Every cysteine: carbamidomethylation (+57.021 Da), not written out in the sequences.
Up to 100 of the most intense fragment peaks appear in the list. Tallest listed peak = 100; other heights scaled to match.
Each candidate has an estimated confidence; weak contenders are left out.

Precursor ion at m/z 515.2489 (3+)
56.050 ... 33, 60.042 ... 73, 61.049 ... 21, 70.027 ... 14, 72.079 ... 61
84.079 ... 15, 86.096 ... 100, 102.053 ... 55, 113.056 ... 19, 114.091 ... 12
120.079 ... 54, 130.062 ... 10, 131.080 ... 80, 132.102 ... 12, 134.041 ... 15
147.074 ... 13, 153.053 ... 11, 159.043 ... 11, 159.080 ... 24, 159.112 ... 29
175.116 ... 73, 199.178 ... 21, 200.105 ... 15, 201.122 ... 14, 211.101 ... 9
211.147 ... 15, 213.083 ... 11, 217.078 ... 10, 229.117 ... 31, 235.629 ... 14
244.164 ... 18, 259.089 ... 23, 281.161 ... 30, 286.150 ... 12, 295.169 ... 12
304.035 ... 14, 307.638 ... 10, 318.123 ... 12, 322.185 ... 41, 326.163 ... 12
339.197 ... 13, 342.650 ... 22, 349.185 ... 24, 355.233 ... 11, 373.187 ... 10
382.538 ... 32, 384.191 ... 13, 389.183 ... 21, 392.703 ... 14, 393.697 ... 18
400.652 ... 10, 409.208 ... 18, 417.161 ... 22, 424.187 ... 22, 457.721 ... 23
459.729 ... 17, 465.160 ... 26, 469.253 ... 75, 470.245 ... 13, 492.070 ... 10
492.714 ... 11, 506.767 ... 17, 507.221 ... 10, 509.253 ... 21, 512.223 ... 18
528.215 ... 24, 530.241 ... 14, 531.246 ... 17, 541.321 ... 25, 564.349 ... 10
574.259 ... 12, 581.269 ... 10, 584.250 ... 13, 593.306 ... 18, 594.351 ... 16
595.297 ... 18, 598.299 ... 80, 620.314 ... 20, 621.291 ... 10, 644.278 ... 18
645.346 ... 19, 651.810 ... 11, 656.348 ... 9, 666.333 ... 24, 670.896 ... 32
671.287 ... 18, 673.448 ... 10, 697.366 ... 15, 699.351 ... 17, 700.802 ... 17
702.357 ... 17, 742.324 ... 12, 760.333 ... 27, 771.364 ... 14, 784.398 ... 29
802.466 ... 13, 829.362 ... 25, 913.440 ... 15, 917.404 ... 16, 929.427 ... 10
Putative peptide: SAEELTESVEFFR
Assignment confidence: 0.99
Alternatives: none
PTMs: none
Molecular formula: C68H102N16O25
Mass error: +3.0 ppm
Explained intensity: 37%
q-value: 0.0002
Peaks accounted for: immonium L/I at 86.096; a2 at 131.080; y4 at 598.299; y3 at 469.253; y1 at 175.116; immonium V at 72.079; immonium F at 120.079; y2 at 322.185; y6 at 784.398; b7 at 760.333; b8-H2O at 829.362; y5++ at 349.185; b4 at 417.161; int. EFF at 424.187; y5 at 697.366; y7 at 913.440; y6++ at 392.703; b5 at 530.241; y6-NH3++ at 384.191; b7-H2O at 742.324; y4-NH3 at 581.269

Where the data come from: The sample under study is from Morus alba. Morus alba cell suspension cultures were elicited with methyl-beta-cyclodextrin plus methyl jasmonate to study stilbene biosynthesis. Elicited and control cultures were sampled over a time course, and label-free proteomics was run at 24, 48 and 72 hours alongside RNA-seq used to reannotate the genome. Lyophilized cells washed, phenol protein extraction, methanol/ammonium acetate precipitation, trypsin digestion, C18 cleanup; Agilent 1290 UHPLC with AdvanceBio Peptide mapping column, 3-40% ACN gradient, 6550 iFunnel Q-TOF, Auto MS/MS top 20, label-free. Cleavage enzyme: trypsin. Spectra were acquired by CID fragmentation; the instrument was 6550 iFunnel Q-TOF LC/MS.